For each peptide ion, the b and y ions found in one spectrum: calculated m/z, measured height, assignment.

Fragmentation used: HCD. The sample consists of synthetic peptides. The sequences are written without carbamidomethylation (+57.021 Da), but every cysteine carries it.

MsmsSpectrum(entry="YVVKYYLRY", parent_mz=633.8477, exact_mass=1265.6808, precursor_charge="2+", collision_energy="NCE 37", peaks=[
    (182.081, 2, "y1"),
    (263.139, 47, "b2"),
    (338.182, 6, "y2"),
    (362.207, 1, "b3"),
    (451.266, 13, "y3"),
    (453.248, 10, "y6^2+"),
    (490.302, 2, "b4"),
    (502.782, 2, "y7^2+"),
    (552.316, 3, "y8^2+"),
    (614.330, 58, "y4"),
    (653.366, 2, "b5"),
    (777.393, 100, "y5"),
    (905.488, 68, "y6"),
    (1004.556, 68, "y7"),
    (1103.625, 7, "y8")
])

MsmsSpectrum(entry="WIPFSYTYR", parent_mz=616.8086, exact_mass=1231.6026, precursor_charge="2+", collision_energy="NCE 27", peaks=[
    (300.171, 12, "b2"),
    (467.227, 73, "y7^2+"),
    (523.769, 1, "y8^2+"),
    (602.293, 3, "y4"),
    (689.325, 17, "y5"),
    (836.394, 10, "y6"),
    (933.446, 100, "y7")
])

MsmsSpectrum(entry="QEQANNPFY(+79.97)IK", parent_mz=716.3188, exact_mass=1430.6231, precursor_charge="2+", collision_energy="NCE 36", peaks=[
    (147.113, 31, "y1"),
    (258.108, 22, "b2"),
    (260.197, 26, "y2"),
    (374.177, 2, "y5^2+"),
    (386.167, 8, "b3"),
    (457.204, 2, "b4"),
    (503.227, 47, "y3"),
    (571.247, 1, "b5"),
    (650.295, 18, "y4"),
    (685.290, 2, "b6"),
    (747.348, 100, "y5"),
    (861.391, 14, "y6"),
    (929.411, 11, "b8"),
    (975.434, 12, "y7"),
    (1046.471, 16, "y8")
])

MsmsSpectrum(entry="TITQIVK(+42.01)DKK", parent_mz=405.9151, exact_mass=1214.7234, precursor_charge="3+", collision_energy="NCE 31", peaks=[
    (147.113, 25, "y1"),
    (215.139, 29, "b2"),
    (275.208, 46, "y2"),
    (386.750, 5, "y6^2+"),
    (390.235, 19, "y3"),
    (501.303, 23, "y8^2+"),
    (560.340, 50, "y4"),
    (659.409, 73, "y5"),
    (772.493, 100, "y6"),
    (900.551, 5, "y7")
])